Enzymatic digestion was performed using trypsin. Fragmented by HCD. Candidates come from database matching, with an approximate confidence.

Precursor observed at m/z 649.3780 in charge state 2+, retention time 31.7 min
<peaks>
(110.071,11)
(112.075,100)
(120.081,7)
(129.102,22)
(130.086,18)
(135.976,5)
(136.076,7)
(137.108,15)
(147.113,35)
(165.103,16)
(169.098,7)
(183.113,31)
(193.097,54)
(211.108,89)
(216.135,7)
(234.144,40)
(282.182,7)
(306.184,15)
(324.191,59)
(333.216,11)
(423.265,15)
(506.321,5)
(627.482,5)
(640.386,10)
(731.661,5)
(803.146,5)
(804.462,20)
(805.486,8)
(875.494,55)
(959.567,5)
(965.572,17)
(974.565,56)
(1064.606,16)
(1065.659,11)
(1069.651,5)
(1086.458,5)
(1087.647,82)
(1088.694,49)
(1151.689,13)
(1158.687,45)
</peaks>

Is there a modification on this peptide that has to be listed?
Yes, as follows: acetylation on the N-terminus.

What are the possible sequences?
#1 (+42.01)-PALVASRVEVSK (99%)

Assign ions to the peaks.
m/z 112.075: a1+
m/z 129.102: y1-H2O+
m/z 130.086: y1-NH3+
m/z 147.113: y1+
m/z 183.113: a2+
m/z 193.097: b2-H2O+
m/z 211.108: b2+
m/z 216.135: y2-H2O+
m/z 234.144: y2+
m/z 306.184: b3-H2O+
m/z 324.191: b3+
m/z 333.216: y3+
m/z 423.265: b4+
m/z 804.462: y7+
m/z 875.494: y8+
m/z 974.565: y9+
m/z 1064.606: b10+
m/z 1069.651: y10-H2O+
m/z 1087.647: y10+
m/z 1158.687: y11+

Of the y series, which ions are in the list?
y1, y2, y3, y7, y8, y9, y10 and y11.

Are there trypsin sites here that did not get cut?
1 missed, following R7.

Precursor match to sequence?
Computed m/z 649.3774, giving +1.0 ppm error.